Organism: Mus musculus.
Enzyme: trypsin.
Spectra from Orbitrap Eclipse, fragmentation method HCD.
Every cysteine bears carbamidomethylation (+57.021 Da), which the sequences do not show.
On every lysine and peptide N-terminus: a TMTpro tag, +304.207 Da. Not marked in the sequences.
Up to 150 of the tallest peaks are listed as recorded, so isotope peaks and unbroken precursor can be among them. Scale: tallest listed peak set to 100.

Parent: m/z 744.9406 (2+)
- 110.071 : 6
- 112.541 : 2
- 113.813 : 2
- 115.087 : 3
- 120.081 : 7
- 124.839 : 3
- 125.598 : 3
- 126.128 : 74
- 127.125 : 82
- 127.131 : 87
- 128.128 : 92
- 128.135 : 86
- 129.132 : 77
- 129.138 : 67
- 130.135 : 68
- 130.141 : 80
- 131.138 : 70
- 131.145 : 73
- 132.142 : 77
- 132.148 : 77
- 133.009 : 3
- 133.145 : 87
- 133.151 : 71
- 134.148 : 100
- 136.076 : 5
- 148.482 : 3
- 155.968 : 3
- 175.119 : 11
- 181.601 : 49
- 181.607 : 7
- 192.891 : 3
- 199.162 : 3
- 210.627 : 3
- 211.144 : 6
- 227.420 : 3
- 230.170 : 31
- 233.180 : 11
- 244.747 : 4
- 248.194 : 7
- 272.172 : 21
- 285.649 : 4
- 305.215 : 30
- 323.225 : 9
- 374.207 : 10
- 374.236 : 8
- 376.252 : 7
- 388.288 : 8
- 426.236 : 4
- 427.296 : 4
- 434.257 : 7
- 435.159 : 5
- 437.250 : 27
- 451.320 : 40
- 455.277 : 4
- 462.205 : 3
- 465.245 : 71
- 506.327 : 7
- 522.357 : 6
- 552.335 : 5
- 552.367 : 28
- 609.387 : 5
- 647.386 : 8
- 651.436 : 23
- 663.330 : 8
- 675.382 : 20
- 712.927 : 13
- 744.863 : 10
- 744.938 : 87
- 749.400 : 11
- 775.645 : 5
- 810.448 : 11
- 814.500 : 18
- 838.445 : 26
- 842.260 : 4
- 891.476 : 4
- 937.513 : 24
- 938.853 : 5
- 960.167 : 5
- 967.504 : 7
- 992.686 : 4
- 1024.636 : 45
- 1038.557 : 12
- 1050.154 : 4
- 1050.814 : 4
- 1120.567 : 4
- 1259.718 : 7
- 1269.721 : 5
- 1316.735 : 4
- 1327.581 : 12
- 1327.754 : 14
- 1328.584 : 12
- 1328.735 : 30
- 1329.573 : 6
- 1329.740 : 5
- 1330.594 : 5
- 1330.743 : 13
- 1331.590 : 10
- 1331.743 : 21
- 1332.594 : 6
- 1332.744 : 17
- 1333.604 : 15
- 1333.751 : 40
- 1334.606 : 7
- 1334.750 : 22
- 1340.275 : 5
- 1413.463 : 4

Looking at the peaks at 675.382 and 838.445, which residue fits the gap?
Gap: 163.063 | Match: tyrosine (Y) | Residue mass: 163.063

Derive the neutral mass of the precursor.
In daltons, 1487.867, from (m/z − 1.00728) × 2.

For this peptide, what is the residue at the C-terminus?
K (lysine).

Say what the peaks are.
y1 +K at 451.320; y2 +T at 552.367; y3 +V at 651.436; y4 +Y at 814.500; y6 +PL at 1024.636; b1 +C at 465.245; b3 +PL at 675.382; b4 +Y at 838.445; b5 +V at 937.513; b6 +T at 1038.557; a1 at 437.250; a3 at 647.386; a4 at 810.448; p++ at 744.938; int PLY at 374.207; Imm-Y at 136.076; tag ion at 305.215; reporter at 126.128; reporter at 127.125; reporter at 127.131; reporter at 128.128; reporter at 128.135; reporter at 129.132; reporter at 129.138; reporter at 130.135; reporter at 130.141; reporter at 131.138; reporter at 131.145; reporter at 132.142; reporter at 132.148; reporter at 133.145; reporter at 133.151; reporter at 134.148

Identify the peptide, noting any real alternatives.
CPLYVTK, highly likely

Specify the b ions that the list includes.
b1, b3, b4, b5 and b6.

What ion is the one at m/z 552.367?
That peak, m/z 552.367, is y2: the last 2 residues (TK), charge 1+.

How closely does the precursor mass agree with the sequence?
The calculated value is m/z 744.9406, and the resulting error is 0.0 ppm.